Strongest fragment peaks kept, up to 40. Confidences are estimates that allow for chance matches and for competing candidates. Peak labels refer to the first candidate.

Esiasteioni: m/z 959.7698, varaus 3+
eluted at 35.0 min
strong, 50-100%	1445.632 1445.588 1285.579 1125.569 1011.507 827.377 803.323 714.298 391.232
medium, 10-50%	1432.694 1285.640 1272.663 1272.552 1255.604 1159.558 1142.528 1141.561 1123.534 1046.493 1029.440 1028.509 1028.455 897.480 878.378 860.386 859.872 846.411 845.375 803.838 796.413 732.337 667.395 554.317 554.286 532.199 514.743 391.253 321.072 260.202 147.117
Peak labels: 391.232 y3 +MLK, 667.395 y5 +IY, 796.413 y6 +E, 897.480 y7 +T, 1011.507 y8 +N, 1125.569 y9 +N, 1285.579 y10 +C[Carbamidomethyl], 1445.632 y11 +C[Carbamidomethyl], 803.323 y12++ +C[Carbamidomethyl], 859.872 y13++ +I, 532.199 b6, 1046.493 b11, 1159.558 b12 +I, 1272.663 b13 +I, 1432.694 b14 +C[Carbamidomethyl], 554.286 y9-H2O++, 714.298 b8-H2O, 827.377 b9-H2O, 1028.455 b11-H2O, 1029.440 b11-NH3, 1141.561 b12-H2O, 1142.528 b12-NH3, 1255.604 b13-NH3
Suggested sequence: GSGTNDTVLNSIIC[Carbamidomethyl]C[Carbamidomethyl]C[Carbamidomethyl]NNTEIYMLK [almost certain]
Formula: C117H193N33O43S4; Calculated monoisotopic mass: 2876.2813 Da; Precursor mass error: +2.2 ppm; Matched intensity: 69%; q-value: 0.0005; Precursor neutral mass: 2876.288 Da

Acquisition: The sample was sourced from Opisthorchis viverrini. 15k EVs trypsin-shaved for surface peptides; sonicated to release cargo; pellet solubilised in Triton X-100/SDS for membrane proteins; SDS-PAGE in-gel digestion; Zip-Tip desalting; nanoLC C18 3-40% acetonitrile gradient; TripleTOF 6600 positive-mode IDA. Sample details: material: extracellular vesicles pelleting at 15,000 g (microvesicles); extract: EV cargo (luminal) proteins. Proteolysis: trypsin. Instrument | TripleTOF 6600.